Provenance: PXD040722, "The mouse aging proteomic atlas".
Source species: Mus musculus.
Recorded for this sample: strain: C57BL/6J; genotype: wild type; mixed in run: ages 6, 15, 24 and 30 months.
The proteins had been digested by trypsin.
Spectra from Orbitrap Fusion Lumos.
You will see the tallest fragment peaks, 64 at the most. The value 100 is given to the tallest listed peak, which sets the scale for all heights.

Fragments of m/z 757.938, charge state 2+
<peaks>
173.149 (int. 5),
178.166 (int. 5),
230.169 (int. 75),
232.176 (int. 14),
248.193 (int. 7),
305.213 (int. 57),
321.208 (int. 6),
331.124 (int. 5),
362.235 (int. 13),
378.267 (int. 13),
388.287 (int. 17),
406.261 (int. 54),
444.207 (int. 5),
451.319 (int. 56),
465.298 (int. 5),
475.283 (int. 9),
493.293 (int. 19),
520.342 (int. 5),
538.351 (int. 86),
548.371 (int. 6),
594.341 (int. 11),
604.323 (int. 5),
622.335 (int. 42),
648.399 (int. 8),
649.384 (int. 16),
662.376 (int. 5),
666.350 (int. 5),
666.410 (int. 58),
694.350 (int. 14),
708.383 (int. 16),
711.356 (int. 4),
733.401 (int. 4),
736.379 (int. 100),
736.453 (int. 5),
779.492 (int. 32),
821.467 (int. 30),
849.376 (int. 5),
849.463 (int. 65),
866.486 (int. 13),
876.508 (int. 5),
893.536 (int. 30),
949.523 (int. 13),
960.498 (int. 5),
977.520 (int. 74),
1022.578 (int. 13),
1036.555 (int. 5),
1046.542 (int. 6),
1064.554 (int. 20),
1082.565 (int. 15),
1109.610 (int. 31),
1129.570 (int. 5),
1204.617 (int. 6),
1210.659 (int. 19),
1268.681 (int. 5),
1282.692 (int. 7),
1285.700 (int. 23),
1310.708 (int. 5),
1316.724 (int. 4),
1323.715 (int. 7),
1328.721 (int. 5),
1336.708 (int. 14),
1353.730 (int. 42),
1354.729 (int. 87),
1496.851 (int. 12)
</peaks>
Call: [TMTpro]-TESNLQSK[TMTpro]
Estimated probability: 0.45
Alternatives: [TMTpro]-ETSNLQSK[TMTpro] (0.30); another sequence or form (0.25)
Observed mass: 1513.861 Da
Peak assignments (first sequence):
736.379: b4
538.351: y2
977.520: b6
849.463: b5
666.410: y3
305.213: whole tag
451.319: y1
406.261: b1
622.335: b3
779.492: y4
1109.610: y7
821.467: a5
893.536: y5
1064.554: b7
649.384: y3-NH3
708.383: a4
378.267: a1
949.523: a6
594.341: a3
648.399: y3-H2O
1046.542: b7-H2O
331.124: internal ESN
876.508: y5-NH3
520.342: y2-H2O
604.323: b3-H2O
444.207: internal ESNL
1036.555: a7
960.498: b6-NH3